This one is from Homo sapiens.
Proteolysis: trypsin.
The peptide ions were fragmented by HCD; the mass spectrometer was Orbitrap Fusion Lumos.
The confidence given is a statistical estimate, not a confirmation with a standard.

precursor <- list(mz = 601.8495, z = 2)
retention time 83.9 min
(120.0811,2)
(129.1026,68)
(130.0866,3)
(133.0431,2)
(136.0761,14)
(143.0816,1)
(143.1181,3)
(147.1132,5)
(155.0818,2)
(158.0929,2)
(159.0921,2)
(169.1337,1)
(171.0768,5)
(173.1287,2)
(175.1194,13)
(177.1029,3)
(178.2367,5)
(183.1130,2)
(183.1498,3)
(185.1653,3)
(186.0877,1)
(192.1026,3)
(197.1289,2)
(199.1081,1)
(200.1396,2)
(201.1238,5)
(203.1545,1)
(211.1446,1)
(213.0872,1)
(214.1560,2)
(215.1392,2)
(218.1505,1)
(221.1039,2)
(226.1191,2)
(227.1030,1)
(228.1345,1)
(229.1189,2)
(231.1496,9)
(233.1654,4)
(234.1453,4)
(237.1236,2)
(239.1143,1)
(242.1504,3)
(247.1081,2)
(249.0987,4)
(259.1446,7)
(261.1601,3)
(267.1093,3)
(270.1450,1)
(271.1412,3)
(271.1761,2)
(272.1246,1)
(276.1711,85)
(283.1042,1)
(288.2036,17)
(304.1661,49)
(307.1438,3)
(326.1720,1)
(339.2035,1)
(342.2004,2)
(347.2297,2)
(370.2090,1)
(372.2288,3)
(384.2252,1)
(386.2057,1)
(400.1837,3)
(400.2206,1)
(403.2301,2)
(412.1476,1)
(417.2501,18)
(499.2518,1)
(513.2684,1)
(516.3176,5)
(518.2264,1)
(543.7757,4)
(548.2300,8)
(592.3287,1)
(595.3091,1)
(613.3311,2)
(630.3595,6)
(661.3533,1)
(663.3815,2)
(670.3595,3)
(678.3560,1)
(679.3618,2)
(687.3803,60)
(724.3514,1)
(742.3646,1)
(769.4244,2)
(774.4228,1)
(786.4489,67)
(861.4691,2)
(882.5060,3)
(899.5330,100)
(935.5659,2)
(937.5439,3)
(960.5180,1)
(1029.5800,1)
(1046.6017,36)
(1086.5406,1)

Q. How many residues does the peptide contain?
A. A total of 10 residues.

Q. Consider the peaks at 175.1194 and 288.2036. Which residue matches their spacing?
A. The step is 113.0842; leucine or isoleucine (L/I) has residue mass 113.0841 and matches it.

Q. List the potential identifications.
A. [Carbamidomethyl]-VFLVGNVEIR
Probability correct: 85%

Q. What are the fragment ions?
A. 175.1194: y1, 288.2036: y2, 630.3595: y5, 899.5330: y8, 1046.6017: y9, 304.1661: b2, 417.2501: b3, 516.3176: b4, 687.3803: b6, 786.4489: b7, 158.0929: y1-NH3, 271.1761: y2-NH3, 400.2206: y3-NH3, 613.3311: y5-NH3, 882.5060: y8-NH3, 1029.5800: y9-NH3, 670.3595: b6-NH3, 769.4244: b7-NH3, 129.1026: a1, 276.1711: a2, 201.1238: int VE-CO, 229.1189: int VE, 233.1654: int FL-CO, 261.1601: int FL, 271.1412: int VGN, 342.2004: int VEI, 370.2090: int VGNV, 384.2252: int LVGN, 400.1837: int GNVE, 120.0811: Imm-F

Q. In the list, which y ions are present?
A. y1, y2, y5, y8 and y9.